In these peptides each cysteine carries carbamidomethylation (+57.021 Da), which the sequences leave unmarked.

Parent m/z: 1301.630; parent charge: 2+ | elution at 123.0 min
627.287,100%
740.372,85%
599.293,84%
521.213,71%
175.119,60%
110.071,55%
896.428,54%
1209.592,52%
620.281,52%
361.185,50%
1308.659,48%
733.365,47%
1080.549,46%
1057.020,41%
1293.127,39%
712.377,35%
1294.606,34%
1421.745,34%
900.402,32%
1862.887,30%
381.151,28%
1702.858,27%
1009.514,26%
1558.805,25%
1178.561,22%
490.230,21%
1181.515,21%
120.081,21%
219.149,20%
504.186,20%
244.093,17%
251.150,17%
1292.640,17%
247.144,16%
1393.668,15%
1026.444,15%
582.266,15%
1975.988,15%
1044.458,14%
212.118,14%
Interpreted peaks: y1 175.12 | y3 361.19 | y4 521.21 | y5 620.28 | y6 733.37 | y7 896.43 | y8 1009.51 | y9 1080.55 | y10 1209.59 | y11 1308.66 | y12 1421.75 | y13 1558.81 | y15 1702.86 | y16 1862.89 | y17 1975.99 | y18++ 1057.02 | y20++ 1178.56 | b2 247.14 | b4 490.23 | b5 627.29 | b6 740.37 | b7 900.40 | b9 1044.46 | b10 1181.52 | b11 1294.61 | b12 1393.67 | y4-NH3 504.19 | b9-H2O 1026.44 | a2 219.15 | a5 599.29 | a6 712.38 | p-NH3++ 1293.13 | internal N(deam)Q 244.09 | internal HL 251.15 | internal N(deam)QH 381.15 | Imm-H 110.07 | Imm-F 120.08
Proposed sequence: FVN(deam)QHLCGSHLVEALYLVCGER
How sure: 0.60
Other possibilities: FVNQ(deam)HLCGSHLVEALYLVCGER 0.40
The fragments leave the site open.
Measured neutral mass: 2601.245 Da

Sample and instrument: Biological source: Homo sapiens. The spectra were recorded with HCD fragmentation.